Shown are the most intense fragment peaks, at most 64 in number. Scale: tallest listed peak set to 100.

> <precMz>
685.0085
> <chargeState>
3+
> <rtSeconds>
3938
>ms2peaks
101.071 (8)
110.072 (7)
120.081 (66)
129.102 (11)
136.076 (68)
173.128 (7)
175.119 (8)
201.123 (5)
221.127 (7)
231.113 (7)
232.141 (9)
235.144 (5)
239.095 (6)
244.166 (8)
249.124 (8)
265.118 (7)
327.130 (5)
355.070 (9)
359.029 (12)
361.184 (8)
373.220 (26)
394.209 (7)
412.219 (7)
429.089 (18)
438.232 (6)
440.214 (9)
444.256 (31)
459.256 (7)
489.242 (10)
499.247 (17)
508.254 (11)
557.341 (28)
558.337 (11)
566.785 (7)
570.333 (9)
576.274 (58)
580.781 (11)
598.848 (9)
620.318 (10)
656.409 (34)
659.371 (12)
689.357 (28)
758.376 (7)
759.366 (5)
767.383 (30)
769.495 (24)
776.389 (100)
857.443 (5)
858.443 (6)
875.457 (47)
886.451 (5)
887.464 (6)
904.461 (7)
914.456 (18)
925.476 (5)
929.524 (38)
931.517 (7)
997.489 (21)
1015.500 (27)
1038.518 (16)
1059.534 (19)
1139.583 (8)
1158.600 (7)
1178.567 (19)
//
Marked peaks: 175.119 (y1), 232.141 (y2), 361.184 (y3), 489.242 (y4), 576.274 (y5), 689.357 (y6), 776.389 (y7), 875.457 (y8), 438.232 (y8²⁺), 1038.518 (y9), 620.318 (b6), 767.383 (b7), 914.456 (b8), 1015.500 (b9), 508.254 (b9²⁺), 1178.567 (b10), 758.376 (y7-H2O), 759.366 (y7-NH3), 857.443 (y8-H2O), 997.489 (b9-H2O), 499.247 (b9-H2O²⁺), 580.781 (b10-H2O²⁺), 173.128 (int. SL-CO), 201.123 (int. SL), 221.127 (int. FT-CO), 231.113 (int. FT-H2O), 249.124 (int. FT), 265.118 (int. TY), 101.071 (imm(Q)), 120.081 (imm(F)), 136.076 (imm(Y))
Peptide candidates:
1) YRAASAFFTYVSLSQEGR, 0.99
PTMs: none
Molecular formula: C93H137N25O28
Calculated mass: 2052.0065 Da
Share of listed intensity explained: 62%
Bonds covered: 12 of 17
From protein: Cytosolic acyl coenzyme A thioester hydrolase (ACOT7, O00154)
Observed mass: 2052.004 Da

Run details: Material from Homo sapiens was analysed. Sample conditions: extract: K-GG peptide immunoprecipitation; treatment: none. The enzyme used for digestion was trypsin. The fragments were produced by HCD.